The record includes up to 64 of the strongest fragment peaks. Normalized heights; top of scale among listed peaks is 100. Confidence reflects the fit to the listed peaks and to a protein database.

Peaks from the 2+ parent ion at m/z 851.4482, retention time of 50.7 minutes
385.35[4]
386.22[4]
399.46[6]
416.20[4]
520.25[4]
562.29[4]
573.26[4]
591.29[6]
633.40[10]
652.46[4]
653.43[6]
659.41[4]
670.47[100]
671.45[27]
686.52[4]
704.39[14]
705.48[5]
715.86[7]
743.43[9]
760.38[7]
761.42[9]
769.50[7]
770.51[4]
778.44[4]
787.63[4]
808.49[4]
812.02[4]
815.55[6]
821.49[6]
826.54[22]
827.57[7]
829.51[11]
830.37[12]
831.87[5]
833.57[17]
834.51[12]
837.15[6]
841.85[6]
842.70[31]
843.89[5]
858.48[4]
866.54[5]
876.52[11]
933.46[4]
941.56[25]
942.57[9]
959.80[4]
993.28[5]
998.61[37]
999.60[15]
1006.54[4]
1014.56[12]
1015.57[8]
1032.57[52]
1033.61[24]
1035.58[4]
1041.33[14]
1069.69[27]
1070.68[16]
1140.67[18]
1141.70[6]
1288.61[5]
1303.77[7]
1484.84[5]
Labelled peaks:
573.26 → y(5)
670.47 → y(6) +P
769.50 → y(7) +V
826.54 → y(8) +G
941.56 → y(9) +N(deam)
998.61 → y(10) +G
1069.69 → y(11) +A
1140.67 → y(12) +A
1303.77 → y(13) +Y
562.29 → b(5)
633.40 → b(6) +A
704.39 → b(7) +A
761.42 → b(8) +G
876.52 → b(9) +N(deam)
933.46 → b(10) +G
1032.57 → b(11) +V
1484.84 → b(15)
653.43 → y(6)-NH3
808.49 → y(8)-H2O
686.52 → b(7)-H2O
743.43 → b(8)-H2O
858.48 → b(9)-H2O
1014.56 → b(11)-H2O
842.70 → parent-H2O^2
671.45 → y(6) 13C
705.48 → b(7) 13C
770.51 → y(7) 13C
827.57 → y(8) 13C
942.57 → y(9) 13C
999.60 → y(10) 13C
1033.61 → b(11) 13C
1070.68 → y(11) 13C
1141.70 → y(12) 13C
Putative peptide: LGLDYAAGN(deam)GVPQNLAK
Confidence: 0.99
Elemental formula: C75H120N20O25; Intensity explained: 73%; Cleavages seen: 10 of 16; Source protein: Sel1 repeat family protein (BAE27_10390, A0A1E7YL82); Location: 58-74; Order not shown by the fragments: L1-D4, Q13-L15, A16-K17

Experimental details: The sample originates from Acidithiobacillus caldus. Conditions of this sample: strain: DSM 8584; genome: GCF_000175575.2; setting: axenic continuous culture, 38 °C; medium: Mackintosh basal salt medium with 5 mM potassium tetrathionate, pH 2.0. Protein digestion was performed with trypsin. Mass spectrometer: LTQ Orbitrap Elite. Fragmentation method: CID. Expect fragment mass errors of up to 0.5 m/z.